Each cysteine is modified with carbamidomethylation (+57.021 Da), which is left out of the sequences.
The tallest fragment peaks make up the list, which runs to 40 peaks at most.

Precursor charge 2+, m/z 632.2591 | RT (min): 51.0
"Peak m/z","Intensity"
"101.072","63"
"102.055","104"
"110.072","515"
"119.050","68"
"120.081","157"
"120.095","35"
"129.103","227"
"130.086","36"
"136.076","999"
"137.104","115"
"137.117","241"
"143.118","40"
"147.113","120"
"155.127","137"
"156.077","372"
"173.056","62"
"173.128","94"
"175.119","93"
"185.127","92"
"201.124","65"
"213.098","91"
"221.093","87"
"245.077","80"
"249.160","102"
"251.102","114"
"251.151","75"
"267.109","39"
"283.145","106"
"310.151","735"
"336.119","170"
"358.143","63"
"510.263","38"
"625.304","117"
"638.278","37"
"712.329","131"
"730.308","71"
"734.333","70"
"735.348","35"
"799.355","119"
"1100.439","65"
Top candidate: YGDESSN(deam)SLPGH, probability 0.99
PTMs: deamidation on N7 | Chemical formula: C52H74N14O23 | Calculated mass: 1262.5051 Da | Precursor error: -1.2 ppm | Explained intensity: 64% | Backbone bonds with an ion: 10 of 11 | Organism: Homo sapiens | Observed mass: 1262.504 Da
Peaks accounted for: 156.077: y1; 213.098: y2; 310.151: y3; 510.263: y5; 625.304: y6; 712.329: y7; 799.355: y8; 1100.439: y11; 221.093: b2; 336.119: b3; 173.056: internal GD; 173.128: internal SL-CO; 201.124: internal SL; 245.077: internal DE; 102.055: imm E; 110.072: imm H; 136.076: imm Y

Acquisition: Sample: Homo sapiens. The sample: material: formalin-fixed paraffin-embedded tumor tissue; clinical group: diffuse large B-cell lymphoma; mixed: patient tumor and super-SILAC cell line standard; extract: tryptic peptides, strong anion exchange fractionation. Precursors were fragmented using HCD.